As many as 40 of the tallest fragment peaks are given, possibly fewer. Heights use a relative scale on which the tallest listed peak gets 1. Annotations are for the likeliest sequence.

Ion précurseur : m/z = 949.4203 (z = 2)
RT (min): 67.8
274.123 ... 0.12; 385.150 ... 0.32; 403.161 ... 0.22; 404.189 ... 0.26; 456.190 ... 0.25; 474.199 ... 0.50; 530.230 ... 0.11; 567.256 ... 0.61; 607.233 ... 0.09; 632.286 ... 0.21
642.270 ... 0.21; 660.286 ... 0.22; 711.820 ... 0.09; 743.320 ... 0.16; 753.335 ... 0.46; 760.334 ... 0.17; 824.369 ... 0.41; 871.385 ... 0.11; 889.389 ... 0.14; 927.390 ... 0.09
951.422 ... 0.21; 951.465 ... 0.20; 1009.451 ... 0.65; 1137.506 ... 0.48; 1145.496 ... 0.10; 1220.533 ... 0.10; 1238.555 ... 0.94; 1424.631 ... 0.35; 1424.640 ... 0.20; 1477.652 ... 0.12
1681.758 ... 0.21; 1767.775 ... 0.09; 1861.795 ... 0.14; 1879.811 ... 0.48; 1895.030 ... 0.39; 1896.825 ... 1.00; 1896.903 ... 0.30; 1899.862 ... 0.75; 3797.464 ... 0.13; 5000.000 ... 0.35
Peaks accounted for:
1009.451: y9
567.256: y5
474.199: b4
753.335: y6
824.369: y7
385.150: b3-H2O
404.189: y4
456.190: b4-H2O
660.286: b5
403.161: b3
632.286: a5
642.270: b5-H2O
743.320: b6-H2O
1477.652: b12-NH3
Leading candidate: ESWAWTKGQAWYGDGR (probable)
PTMs: none; Precursor mass error: -14.9 ppm; Matched intensity: 39%; Bonds covered: 8 of 15; Observed mass: 1896.826 Da; Order taken from the database: E1-W3, T6-K7, G8-Q9, G13-R16

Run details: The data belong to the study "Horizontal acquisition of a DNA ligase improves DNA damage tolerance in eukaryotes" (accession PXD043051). This one is from Adineta vaga. The sample: material: whole animal soluble protein extract. Peptides were produced with trypsin as the protease. The measurements were made on timsTOF Pro.